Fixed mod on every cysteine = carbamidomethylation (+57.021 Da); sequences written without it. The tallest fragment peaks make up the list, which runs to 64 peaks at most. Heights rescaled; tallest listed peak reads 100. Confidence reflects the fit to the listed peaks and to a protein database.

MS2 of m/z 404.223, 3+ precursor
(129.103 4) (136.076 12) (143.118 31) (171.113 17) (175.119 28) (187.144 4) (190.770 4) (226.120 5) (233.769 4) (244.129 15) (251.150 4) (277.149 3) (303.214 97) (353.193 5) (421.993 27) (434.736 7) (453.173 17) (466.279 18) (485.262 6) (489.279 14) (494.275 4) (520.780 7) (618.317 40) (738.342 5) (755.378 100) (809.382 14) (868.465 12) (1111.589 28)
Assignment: VAATLHEADKR 99%
Intensity explained: 79%; Bond coverage: 9 of 10
Peak identities: a2 143.118, b2 171.113, y1 175.119, DK internal 244.129, LH internal 251.150, y2 303.214, y7++ 434.736, HEAD internal 453.173, y8++ 485.262, y4 489.279, y9++ 520.780, y5 618.317, y6 755.378, y7 868.465, y10 1111.589

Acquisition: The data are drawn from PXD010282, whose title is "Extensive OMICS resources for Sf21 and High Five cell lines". Species in the dataset: Spodoptera frugiperda and Trichoplusia ni. Conditions of this sample: strain: High Five; material: cells; extract: tryptic peptides, high pH reversed-phase prefractionated; method: MaxQuant Andromeda peak list, HCD FTMS. Proteins were subjected to digestion with trypsin. These are deconvoluted peaks, so an ion of higher charge, the precursor included, can appear at its 1+ m/z.